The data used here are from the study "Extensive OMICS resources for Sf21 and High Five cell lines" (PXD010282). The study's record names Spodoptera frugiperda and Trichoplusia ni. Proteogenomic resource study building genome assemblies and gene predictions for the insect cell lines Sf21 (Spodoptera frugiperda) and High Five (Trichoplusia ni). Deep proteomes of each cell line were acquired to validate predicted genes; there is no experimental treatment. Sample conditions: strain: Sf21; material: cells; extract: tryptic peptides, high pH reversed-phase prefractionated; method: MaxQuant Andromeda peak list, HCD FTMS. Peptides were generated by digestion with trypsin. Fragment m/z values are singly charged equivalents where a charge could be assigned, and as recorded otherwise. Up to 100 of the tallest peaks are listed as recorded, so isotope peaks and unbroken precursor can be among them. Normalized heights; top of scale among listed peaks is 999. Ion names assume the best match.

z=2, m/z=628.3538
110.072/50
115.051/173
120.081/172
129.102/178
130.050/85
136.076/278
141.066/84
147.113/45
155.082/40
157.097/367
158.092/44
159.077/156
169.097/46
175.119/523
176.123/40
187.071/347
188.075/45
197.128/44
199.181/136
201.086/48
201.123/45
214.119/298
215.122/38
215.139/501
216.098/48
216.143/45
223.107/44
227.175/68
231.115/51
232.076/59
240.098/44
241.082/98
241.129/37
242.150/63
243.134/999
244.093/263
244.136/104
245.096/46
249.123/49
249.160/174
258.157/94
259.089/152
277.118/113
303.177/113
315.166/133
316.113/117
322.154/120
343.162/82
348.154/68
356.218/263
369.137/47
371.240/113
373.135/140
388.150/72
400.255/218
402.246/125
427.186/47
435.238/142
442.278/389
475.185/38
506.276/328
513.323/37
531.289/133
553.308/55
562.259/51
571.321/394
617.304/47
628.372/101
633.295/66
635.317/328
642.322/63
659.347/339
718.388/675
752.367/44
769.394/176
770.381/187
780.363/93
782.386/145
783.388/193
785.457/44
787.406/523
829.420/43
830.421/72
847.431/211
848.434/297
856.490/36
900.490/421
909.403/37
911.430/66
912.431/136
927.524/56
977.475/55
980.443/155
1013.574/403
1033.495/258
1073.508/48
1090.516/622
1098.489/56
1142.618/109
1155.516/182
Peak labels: 158.092 [y1-NH3], 175.119 [y1], 176.123 [y1 isotope], 215.139 [a2], 216.143 [a2 isotope], 243.134 [b2], 244.136 [b2 isotope], 303.177 [y2], 356.218 [b3], 402.246 [y3], 531.289 [y4], 642.322 [y5-NH3], 659.347 [y5], 769.394 [y6-H2O], 770.381 [y6-NH3], 787.406 [y6], 900.490 [y7], 1013.574 [y8], 1142.618 [y9]
Sequence: IELLQQEVQR, secure, 99%
Modified residues: none | Precursor mass error: -0.1 ppm | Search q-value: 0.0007 | Residues whose order the peaks leave open: none